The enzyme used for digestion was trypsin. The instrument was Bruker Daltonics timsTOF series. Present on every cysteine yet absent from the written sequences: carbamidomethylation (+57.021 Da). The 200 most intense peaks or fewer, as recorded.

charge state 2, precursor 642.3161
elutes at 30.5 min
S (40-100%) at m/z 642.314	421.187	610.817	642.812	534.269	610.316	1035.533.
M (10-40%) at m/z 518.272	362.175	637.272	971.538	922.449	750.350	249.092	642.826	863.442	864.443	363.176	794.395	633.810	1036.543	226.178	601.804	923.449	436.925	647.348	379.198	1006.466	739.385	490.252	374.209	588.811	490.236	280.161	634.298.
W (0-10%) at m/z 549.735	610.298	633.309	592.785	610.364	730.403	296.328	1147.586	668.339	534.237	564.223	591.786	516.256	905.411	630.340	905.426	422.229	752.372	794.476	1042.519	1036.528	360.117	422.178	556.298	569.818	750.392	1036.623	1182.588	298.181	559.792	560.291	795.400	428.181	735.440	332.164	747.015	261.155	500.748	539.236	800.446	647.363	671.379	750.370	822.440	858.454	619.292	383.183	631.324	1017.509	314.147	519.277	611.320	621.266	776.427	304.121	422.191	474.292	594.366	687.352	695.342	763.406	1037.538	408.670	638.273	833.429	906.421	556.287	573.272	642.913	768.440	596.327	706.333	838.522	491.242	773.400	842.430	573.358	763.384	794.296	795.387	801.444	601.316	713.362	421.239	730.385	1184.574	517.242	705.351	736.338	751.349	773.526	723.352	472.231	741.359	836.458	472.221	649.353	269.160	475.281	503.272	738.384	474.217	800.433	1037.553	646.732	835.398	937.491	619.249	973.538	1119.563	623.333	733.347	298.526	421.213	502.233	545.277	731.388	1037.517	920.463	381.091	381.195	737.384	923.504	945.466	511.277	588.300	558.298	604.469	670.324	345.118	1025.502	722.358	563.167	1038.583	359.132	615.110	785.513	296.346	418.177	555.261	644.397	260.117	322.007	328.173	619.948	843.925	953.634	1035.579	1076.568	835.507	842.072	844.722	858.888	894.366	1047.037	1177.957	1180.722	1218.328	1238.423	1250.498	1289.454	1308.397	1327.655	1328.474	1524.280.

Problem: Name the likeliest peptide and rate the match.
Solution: TM[Oxidation]LQM[Oxidation]ILCNK
Confidence: secure

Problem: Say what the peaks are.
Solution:
precursor^2+: 642.314
y3: 421.187
precursor-CH4SO^2+ iso1: 610.817
precursor^2+ iso1: 642.812
y4: 534.269
precursor-CH4SO^2+: 610.316
y8: 1035.533
y8^2+: 518.272
b3: 362.175
b5: 637.272
y8-CH4SO: 971.538
y7: 922.449
b6: 750.350
b2: 249.092
b7: 863.442
b7 iso1: 864.443
b3 iso1: 363.176
y6: 794.395
precursor-NH3^2+: 633.810
y8 iso1: 1036.543
y7 iso1: 923.449
y5: 647.348
internal-M[Oxidation]IL: 374.209
b4: 490.236
precursor-H2O^2+: 633.309
y9^2+: 591.786
y5-NH3: 630.340
y7-NH3: 905.426
y8 iso1: 1036.528
y9: 1182.588
y9-CH4SO^2+: 559.792
y9-CH4SO^2+ iso1: 560.291
y6 iso1: 795.400
y2: 261.155
y7-CH4SO: 858.454
precursor-CH4SO^2+ iso2: 611.320
y8 iso2: 1037.538
b5 iso1: 638.273
y7-NH3 iso1: 906.421
b5-CH4SO: 573.272
b4 iso1: 491.242
y4-NH3: 517.242
b6 iso1: 751.349
b4-H2O: 472.221
b5-H2O: 619.249
a6: 722.358